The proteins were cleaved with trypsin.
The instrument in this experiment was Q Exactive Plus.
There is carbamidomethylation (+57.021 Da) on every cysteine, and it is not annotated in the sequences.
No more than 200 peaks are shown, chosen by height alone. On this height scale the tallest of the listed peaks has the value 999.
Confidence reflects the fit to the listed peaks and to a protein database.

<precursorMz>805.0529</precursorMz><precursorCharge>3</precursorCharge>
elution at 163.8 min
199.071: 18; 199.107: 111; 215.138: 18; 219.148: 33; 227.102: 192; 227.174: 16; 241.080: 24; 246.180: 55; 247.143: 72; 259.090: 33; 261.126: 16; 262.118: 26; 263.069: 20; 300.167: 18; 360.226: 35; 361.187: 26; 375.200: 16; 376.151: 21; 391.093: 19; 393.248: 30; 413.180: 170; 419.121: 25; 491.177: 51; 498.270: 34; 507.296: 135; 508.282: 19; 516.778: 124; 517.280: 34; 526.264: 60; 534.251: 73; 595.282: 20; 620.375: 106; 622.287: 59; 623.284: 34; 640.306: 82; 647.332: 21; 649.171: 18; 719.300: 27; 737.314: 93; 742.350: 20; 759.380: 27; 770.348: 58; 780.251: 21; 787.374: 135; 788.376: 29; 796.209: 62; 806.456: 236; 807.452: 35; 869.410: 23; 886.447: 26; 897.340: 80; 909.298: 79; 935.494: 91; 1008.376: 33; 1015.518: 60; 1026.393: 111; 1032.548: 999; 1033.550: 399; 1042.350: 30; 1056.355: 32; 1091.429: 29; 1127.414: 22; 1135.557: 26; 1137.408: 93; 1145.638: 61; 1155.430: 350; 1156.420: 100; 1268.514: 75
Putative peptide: VFIM[+15.9949]DDCEEIIPEWLNFVK [high]
Chemical formula: C111H165N23O33S2 | Monoisotopic mass: 2412.1382 Da | Intensity explained: 80% | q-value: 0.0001 | From protein: Heat shock protein 90, putative (PBANKA_0805700, A0A509ANB9) | Location: 362-380 | Measured neutral mass: 2412.137 Da
Ion assignments: 246.180 -> y_2+ | 393.248 -> y_3+ | 507.296 -> y_4+ | 620.375 -> y_5+ | 935.494 -> y_7+ | 1032.548 -> y_8+ | 516.778 -> y_8++ | 1145.638 -> y_9+ | 247.143 -> b_2+ | 360.226 -> b_3+ | 622.287 -> b_5+ | 737.314 -> b_6+ | 897.340 -> b_7+ | 1026.393 -> b_8+ | 1155.430 -> b_9+ | 1268.514 -> b_10+ | 1015.518 -> y_8-NH3+ | 719.300 -> b_6-H2O+ | 1008.376 -> b_8-H2O+ | 1091.429 -> b_9-CH4SO+ | 1137.408 -> b_9-H2O+ | 219.148 -> a_2+ | 199.107 -> internal PE-CO | 227.102 -> internal PE | 227.174 -> internal II | 241.080 -> internal EE-H2O | 259.090 -> internal EE | 261.126 -> internal IM[+15.9949] | 262.118 -> internal NF | 263.069 -> internal M[+15.9949]D | 361.187 -> internal NFV | 375.200 -> internal LNF | 376.151 -> internal IM[+15.9949]D | 391.093 -> internal DDC | 413.180 -> internal PEW | 419.121 -> internal CEE | 491.177 -> internal IM[+15.9949]DD | 526.264 -> internal IPEW | 640.306 -> internal PEWLN | 787.374 -> internal PEWLNF | 517.280 -> y_8++ isotope | 788.376 -> internal PEWLNF isotope | 1033.550 -> y_8+ isotope